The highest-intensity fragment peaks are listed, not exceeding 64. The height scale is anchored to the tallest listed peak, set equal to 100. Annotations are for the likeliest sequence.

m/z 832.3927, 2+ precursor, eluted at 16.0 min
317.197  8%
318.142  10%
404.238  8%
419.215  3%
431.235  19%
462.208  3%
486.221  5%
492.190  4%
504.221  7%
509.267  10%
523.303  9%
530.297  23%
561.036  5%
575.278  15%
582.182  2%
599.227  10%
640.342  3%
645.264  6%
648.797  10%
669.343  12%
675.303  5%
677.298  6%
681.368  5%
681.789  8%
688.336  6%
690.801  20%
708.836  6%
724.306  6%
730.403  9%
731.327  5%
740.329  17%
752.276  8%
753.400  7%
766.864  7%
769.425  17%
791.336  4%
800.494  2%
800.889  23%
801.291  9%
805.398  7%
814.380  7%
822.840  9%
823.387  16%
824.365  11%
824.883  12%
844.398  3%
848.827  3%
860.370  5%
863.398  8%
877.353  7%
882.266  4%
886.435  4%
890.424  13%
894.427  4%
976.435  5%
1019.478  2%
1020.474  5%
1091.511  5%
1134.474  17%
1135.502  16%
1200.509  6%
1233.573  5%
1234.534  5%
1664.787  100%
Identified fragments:
317.197: y3
431.235: b4
530.297: b5
575.278: y5
681.789: y12-18^2
690.801: y12^2
731.327: y13-18^2
740.329: y13^2
823.387: prec-18^2
890.424: y8
976.435: b9
1019.478: y9
1134.474: y10
1233.573: y11
Candidates, best first:
  IAVM[+15.9949]VDESDIEEAAR [very high, 99%]
Elemental formula: C68H114N18O28S | Calculated monoisotopic mass: 1662.7771 Da | Share of listed intensity explained: 28% | Cleavages seen: 9 of 14 | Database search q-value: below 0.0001 | Species: Akkermansia muciniphila

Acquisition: The biological material was derived from Akkermansia muciniphila ATCC BAA-835. The sample: strain: ATCC BAA-835; treatment: monoculture; medium: BHI base medium; material: cell pellet; time: 24 h. Proteins were cut into peptides with trypsin. Spectra from timsTOF Pro.